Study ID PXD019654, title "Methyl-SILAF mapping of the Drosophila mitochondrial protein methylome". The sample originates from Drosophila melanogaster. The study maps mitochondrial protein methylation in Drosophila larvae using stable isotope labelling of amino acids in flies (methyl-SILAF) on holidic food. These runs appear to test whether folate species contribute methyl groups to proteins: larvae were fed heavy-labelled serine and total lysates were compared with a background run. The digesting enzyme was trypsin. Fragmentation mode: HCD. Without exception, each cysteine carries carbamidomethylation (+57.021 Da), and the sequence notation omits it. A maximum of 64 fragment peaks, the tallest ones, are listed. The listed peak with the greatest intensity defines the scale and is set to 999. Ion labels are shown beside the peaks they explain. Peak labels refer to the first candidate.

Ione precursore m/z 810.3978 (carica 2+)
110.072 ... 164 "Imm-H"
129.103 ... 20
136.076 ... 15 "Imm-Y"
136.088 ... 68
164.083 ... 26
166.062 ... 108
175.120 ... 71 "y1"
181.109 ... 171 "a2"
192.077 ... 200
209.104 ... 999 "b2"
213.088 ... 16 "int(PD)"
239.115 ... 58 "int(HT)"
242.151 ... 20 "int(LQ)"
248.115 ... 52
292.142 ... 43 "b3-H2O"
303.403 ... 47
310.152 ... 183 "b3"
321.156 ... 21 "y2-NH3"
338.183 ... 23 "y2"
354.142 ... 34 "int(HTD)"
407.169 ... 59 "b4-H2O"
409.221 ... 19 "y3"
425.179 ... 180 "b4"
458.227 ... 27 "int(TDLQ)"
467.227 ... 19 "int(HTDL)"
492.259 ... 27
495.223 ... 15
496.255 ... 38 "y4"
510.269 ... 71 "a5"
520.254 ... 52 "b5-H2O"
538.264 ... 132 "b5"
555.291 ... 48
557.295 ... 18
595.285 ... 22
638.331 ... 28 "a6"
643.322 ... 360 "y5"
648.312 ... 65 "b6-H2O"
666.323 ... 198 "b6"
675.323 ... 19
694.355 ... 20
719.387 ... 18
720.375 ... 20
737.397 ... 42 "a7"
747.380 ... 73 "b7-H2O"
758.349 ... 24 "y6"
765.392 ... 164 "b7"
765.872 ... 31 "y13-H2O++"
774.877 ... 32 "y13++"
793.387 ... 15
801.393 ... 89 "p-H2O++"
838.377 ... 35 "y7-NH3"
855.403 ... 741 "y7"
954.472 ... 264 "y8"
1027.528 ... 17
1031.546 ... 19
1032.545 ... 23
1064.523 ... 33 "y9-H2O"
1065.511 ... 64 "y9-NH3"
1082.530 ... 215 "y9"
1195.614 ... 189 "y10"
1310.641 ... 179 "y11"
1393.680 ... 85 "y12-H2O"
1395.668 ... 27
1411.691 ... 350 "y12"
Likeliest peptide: AHTDLQVPDFSAYR [very high]
Modifications: none | Formula: C72H106N20O23 | Calculated mass: 1618.7740 Da | Explained intensity: 87% | Backbone bonds with an ion: 13 of 13 | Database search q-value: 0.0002 | Observed mass: 1618.781 Da | Cleavage: one end was not made by the enzyme | Order taken from the database: none